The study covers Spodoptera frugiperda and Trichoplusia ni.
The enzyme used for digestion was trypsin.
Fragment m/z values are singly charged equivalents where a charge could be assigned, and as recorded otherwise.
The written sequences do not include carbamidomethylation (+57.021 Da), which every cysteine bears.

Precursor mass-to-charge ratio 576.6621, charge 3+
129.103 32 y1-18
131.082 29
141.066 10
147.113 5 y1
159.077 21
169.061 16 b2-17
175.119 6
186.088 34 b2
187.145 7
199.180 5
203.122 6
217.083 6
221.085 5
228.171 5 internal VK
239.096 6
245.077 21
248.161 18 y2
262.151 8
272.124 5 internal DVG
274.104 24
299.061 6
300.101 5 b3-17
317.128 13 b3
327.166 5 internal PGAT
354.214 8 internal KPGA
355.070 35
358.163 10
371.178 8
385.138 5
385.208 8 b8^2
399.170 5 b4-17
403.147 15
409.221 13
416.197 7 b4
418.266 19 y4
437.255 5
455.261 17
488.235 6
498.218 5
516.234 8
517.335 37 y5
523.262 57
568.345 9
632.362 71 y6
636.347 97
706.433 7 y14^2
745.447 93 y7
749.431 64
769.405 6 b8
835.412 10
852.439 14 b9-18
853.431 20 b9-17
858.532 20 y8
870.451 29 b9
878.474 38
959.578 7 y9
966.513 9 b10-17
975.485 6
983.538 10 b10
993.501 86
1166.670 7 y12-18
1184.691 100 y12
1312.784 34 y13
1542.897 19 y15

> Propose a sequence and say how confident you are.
{"ANMVKPGATIIDVGITK": "99%"}

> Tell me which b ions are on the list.
b2, b3, b4, b8, b9 and b10.

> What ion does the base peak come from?
Ion: y12. m/z: 1184.691. Corresponds to the last 12 residues (PGATIIDVGITK), charge 1+.